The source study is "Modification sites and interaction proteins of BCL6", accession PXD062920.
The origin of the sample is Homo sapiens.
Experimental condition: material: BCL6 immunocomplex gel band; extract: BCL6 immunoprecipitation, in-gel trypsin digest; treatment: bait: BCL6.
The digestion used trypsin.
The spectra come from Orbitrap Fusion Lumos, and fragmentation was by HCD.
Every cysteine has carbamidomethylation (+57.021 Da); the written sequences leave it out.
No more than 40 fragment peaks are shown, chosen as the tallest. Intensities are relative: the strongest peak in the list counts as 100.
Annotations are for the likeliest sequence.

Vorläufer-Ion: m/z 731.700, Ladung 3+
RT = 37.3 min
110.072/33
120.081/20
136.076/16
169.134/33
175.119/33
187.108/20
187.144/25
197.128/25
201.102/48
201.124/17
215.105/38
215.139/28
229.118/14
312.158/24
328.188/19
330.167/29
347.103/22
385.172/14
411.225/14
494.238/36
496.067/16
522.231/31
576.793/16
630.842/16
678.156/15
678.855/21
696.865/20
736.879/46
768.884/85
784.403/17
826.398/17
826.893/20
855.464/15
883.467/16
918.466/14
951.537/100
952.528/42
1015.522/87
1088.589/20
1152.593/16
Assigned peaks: y1 +R at 175.12, y8 at 918.47, y9 +P at 1015.52, y10 +H at 1152.59, y10++ at 576.79, y14++ at 768.88, y15++ +D at 826.40, b2 +VD at 215.11, b3 +L at 328.19, y10-CH4SO at 1088.59, y14-CH4SO++ at 736.88, b4-H2O at 411.23, a2 at 187.11, internal DLT-H2O at 312.16, internal DLT at 330.17, internal PDTA at 385.17, internal PDTAH at 522.23, H immonium at 110.07, y15++ iso1 at 826.89
Likeliest peptide: VDLTLDPDTAHPALM[Oxidation]LSPDR - 0.90
Modifications: oxidation on M15 | Calculated mass: 2192.0783 Da | Intensity explained: 51% | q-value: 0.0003 | From protein: E3 ubiquitin-protein ligase TRIM41 (TRIM41, Q8WV44) | Measured neutral mass: 2192.078 Da